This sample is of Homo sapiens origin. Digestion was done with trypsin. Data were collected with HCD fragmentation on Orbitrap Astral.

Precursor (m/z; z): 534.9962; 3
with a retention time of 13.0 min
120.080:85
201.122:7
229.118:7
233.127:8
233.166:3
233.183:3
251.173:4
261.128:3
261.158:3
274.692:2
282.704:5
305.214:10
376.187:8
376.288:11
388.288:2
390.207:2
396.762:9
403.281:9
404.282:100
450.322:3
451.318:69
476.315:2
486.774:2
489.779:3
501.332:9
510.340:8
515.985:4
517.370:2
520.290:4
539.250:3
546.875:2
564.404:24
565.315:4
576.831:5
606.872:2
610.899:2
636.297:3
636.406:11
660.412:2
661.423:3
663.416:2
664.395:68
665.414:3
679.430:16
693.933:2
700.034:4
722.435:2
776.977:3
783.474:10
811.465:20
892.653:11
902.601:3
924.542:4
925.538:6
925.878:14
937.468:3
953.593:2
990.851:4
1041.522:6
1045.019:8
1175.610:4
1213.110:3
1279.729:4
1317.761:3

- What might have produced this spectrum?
  (+304.21)-VPYFIDLK(+304.21) - 99%

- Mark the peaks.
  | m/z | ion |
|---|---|
| 451.318 | y1 |
| 564.404 | y2 |
| 282.704 | y2^2 |
| 679.430 | y3 |
| 396.762 | y4^2 |
| 404.282 | b1 |
| 501.332 | b2 |
| 664.395 | b3 |
| 811.465 | b4 |
| 924.542 | b5 |
| 661.423 | y3-18 |
| 376.288 | a1 |
| 636.406 | a3 |
| 783.474 | a4 |
| 201.122 | internal ID-28 |
| 229.118 | internal ID |
| 233.166 | internal FI-28 |
| 261.158 | internal FI |
| 376.187 | internal FID |
| 539.250 | internal YFID |
| 636.297 | internal PYFID |
| 120.080 | immonium F |
| 305.214 | tag ion |

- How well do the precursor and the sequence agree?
  The mass error is -0.6 ppm, as the calculated m/z is 534.9965.

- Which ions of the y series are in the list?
  y1, y2, y3 and y4.

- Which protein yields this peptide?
  Lysophosphatidylserine lipase ABHD12 (ABHD12, Q8N2K0), residues 108 to 115.